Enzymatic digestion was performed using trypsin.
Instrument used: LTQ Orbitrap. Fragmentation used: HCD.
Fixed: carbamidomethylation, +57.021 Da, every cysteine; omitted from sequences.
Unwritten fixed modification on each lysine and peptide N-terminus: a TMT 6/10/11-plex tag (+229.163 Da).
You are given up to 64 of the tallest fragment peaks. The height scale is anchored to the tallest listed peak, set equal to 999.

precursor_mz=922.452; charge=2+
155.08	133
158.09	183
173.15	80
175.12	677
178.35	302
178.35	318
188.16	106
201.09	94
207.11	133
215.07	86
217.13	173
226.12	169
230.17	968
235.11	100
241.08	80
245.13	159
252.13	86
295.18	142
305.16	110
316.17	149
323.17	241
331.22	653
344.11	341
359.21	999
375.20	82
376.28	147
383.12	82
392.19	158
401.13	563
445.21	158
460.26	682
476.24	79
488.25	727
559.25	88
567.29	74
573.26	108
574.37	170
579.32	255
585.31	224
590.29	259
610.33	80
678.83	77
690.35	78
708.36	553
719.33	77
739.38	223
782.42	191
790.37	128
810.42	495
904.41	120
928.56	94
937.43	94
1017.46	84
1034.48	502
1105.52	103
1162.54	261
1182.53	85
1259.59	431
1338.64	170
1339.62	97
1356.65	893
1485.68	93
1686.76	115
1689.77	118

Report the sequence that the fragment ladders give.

A neutral mass of 1842.889 Da follows from the precursor at m/z 922.452 with charge 2+.

y series, C-terminal residue first, counted from water plus a proton (19.018):
y1 175.12: +156.10 = R
y3 375.20: +200.08 = a gap, perhaps A + E
y4 476.24: +101.04 = T
y5 590.29: +114.05 = N
y6 719.33: +129.04 = E
y7 790.37: +71.04 = A
y8 937.43: +147.06 = F
y9 1034.48: +97.05 = P
y10 1105.52: +71.04 = A
y11 1162.54: +57.02 = G
y12 1259.59: +97.05 = P
y13 1356.65: +97.06 = P
y14 1485.68: +129.03 = E
Gap between the last y ion and the whole peptide (MH+): 358.22 = E with the terminal +229.16

b series, read from the N-terminus, beginning at a proton (1.007):
b1 359.21: +358.20 = E with the terminal +229.16
b2 488.25: +129.04 = E
b3 585.31: +97.06 = P
b5 739.38: +154.07 = a gap, perhaps G + P
b6 810.42: +71.04 = A

From these steps alone: EEPPGAPFAENT<gap 200.08>R.

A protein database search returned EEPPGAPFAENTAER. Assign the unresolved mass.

200.08 = AE (calculated 200.080)
Total: 1842.895 Da calculated, 1842.889 Da from the precursor.

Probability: 99%
Peaks accounted for:
155.08: internal PG
158.09: y1-NH3
175.12: y1
201.09: internal AE
217.13: internal PF-CO
226.12: internal PGA
230.17: cleaved tag
245.13: internal PF
252.13: internal PPG
316.17: internal APF
323.17: internal PPGA
331.22: a1
359.21: b1
375.20: y3
445.21: internal PFAE
460.26: a2
476.24: y4
488.25: b2
559.25: internal PFAEN
567.29: b3-H2O
573.26: y5-NH3
585.31: b3
590.29: y5
678.83: y13^2+
719.33: y6
739.38: b5
782.42: a6
790.37: y7
810.42: b6
937.43: y8
1017.46: y9-NH3
1034.48: y9
1105.52: y10
1162.54: y11
1259.59: y12
1338.64: y13-H2O
1339.62: y13-NH3
1356.65: y13
1485.68: y14